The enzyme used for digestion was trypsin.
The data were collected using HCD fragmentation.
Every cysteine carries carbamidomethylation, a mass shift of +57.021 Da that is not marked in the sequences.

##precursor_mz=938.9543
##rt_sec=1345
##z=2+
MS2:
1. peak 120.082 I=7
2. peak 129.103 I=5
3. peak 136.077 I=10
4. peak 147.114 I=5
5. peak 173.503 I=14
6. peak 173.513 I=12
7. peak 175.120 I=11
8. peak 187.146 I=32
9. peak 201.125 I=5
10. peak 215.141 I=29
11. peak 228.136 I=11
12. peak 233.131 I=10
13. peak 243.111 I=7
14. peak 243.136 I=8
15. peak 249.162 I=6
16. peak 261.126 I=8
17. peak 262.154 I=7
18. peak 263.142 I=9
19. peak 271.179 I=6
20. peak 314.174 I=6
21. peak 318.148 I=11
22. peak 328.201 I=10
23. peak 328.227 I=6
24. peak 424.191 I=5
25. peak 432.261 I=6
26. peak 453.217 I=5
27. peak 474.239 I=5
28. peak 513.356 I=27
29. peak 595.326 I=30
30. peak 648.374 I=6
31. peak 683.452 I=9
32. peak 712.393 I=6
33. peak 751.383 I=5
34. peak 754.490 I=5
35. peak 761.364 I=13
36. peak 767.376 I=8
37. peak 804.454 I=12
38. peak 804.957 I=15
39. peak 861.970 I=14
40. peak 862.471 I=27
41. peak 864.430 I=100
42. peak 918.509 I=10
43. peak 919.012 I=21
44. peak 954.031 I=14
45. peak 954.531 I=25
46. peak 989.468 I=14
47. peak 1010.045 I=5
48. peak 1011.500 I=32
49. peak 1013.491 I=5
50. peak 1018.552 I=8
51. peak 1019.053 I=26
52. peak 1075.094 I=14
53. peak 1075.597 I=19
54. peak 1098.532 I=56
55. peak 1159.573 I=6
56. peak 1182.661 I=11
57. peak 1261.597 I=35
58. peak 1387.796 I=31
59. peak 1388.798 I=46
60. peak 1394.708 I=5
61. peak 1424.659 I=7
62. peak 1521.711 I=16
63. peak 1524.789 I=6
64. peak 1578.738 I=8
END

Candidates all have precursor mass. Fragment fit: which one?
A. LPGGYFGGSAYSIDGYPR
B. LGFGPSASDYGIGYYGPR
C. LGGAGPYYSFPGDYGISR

Selected: C, LGGAGPYYSFPGDYGISR. b and y ions matched: 1 for A, 1 for B and 15 for C.

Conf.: secure, 99%
Peak identities:
120.082 → imm(F)
136.077 → imm(Y)
175.120 → y(1)
228.136 → b(3)
243.111 → GGAG internal
262.154 → y(2)
318.148 → GPY internal
424.191 → PYY internal
432.261 → y(4)
595.326 → y(5)
761.364 → y(13)(2+)
767.376 → y(7)
864.430 → y(8)
1011.500 → y(9)
1013.491 → b(10)
1098.532 → y(10)
1261.597 → y(11)
1424.659 → y(12)
1521.711 → y(13)
1578.738 → y(14)